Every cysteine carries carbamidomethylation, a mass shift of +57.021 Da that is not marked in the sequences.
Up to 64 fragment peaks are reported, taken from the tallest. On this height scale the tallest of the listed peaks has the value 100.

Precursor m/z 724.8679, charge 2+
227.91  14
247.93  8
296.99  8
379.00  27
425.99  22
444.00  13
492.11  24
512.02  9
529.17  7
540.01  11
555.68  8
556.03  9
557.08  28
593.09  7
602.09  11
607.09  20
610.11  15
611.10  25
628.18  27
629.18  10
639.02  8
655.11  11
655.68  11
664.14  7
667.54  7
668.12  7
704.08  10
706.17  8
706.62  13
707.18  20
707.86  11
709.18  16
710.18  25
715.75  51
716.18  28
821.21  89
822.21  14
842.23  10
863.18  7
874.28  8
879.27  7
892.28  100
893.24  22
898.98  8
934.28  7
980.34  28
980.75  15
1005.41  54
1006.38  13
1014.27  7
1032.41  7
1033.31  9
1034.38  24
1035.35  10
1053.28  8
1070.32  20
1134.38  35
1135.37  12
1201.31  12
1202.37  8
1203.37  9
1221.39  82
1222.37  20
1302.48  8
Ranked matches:
1) NLSELAVDDIMTK: 99%
Modifications: none
Calculated mass: 1447.7228 Da
Intensity explained: 74%
Backbone bonds with an ion: 11 of 12
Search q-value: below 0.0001
Precursor neutral mass: 1447.721 Da
Order taken from the database: V7-D8
Explained peaks:
- 227.91: b2
- 247.93: y2
- 296.99: b3-18
- 379.00: y3
- 425.99: b4-18
- 444.00: b4
- 492.11: y4
- 529.17: a5
- 540.01: b5-17
- 557.08: b5
- 607.09: y5
- 610.11: b6-18
- 611.10: b6-17 or y11^2+
- 628.18: b6
- 629.18: b6 M+1
- 667.54: y12^2+
- 709.18: b7-18
- 710.18: b7-17
- 715.75: precursor-18^2+
- 821.21: y7
- 822.21: y7 M+1
- 842.23: b8
- 874.28: y8-18
- 892.28: y8
- 893.24: y8 M+1
- 1005.41: y9
- 1006.38: y9 M+1
- 1053.28: b10-17
- 1070.32: b10
- 1134.38: y10
- 1135.37: y10 M+1
- 1201.31: b11
- 1202.37: b11 M+1
- 1203.37: y11-18
- 1221.39: y11
- 1222.37: y11 M+1
- 1302.48: b12

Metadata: The sample is from Rhizobium cf. leguminosarum. Sample conditions: material: whole cell lysate; treatment: sulfoquinovose. Proteins were cut into peptides with trypsin. Acquisition: CID on LTQ Orbitrap Elite. Expect fragment mass errors of up to 0.5 m/z.